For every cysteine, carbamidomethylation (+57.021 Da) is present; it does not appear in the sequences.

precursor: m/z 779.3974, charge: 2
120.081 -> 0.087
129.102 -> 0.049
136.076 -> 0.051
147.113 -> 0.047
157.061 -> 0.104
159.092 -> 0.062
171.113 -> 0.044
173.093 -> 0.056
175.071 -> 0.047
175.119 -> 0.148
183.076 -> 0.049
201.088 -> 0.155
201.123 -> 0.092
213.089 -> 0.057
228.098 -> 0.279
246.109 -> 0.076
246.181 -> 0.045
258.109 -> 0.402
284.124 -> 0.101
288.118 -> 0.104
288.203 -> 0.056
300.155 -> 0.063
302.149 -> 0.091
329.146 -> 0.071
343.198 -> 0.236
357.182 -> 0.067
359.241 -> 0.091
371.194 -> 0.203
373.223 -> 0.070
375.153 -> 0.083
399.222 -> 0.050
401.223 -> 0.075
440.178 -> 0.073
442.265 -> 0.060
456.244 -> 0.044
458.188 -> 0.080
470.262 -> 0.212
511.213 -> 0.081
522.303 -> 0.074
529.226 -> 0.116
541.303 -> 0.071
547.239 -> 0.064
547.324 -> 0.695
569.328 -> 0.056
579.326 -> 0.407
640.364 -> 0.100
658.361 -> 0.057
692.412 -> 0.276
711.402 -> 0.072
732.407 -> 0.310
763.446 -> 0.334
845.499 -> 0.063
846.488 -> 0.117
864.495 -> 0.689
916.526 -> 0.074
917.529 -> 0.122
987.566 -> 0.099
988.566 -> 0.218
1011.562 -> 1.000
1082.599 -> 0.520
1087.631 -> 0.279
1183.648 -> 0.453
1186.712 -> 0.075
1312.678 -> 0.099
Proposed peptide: SSAETAFTALGYAIR
ID confidence: 0.99
Other candidates: none found
Modified residues: none
Molecular formula: C69H108N18O23
Mass error: -2.1 ppm
Explained intensity: 57%
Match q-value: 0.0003
Residues the ladder does not order: none
Explained peaks:
| m/z | ion |
|---|---|
| 120.081 | imm F |
| 136.076 | imm Y |
| 157.061 | b2-H2O |
| 171.113 | LG internal |
| 173.093 | TA internal |
| 175.071 | b2 |
| 175.119 | y1 |
| 183.076 | AE-H2O internal |
| 201.088 | AE internal |
| 228.098 | b3-H2O |
| 246.109 | b3 |
| 288.118 | SAE internal |
| 288.203 | y2 |
| 343.198 | TALG internal |
| 359.241 | y3 |
| 375.153 | b4 |
| 458.188 | b5-H2O |
| 522.303 | y4 |
| 529.226 | b6-H2O |
| 547.239 | b6 |
| 579.326 | y5 |
| 692.412 | y6 |
| 763.446 | y7 |
| 846.488 | y8-H2O |
| 864.495 | y8 |
| 1011.562 | y9 |
| 1082.599 | y10 |
| 1183.648 | y11 |

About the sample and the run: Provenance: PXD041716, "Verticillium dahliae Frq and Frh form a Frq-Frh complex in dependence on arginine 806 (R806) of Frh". This one is from Verticillium dahliae JR2. Sample conditions: strain: JR2; material: mycelium; medium: simulated xylem medium; time: 2 days; extract: GFP pull-down eluate. Cleaved with trypsin. Spectra from Q Exactive HF. Charge deconvolution was applied to those fragments whose charge was readable.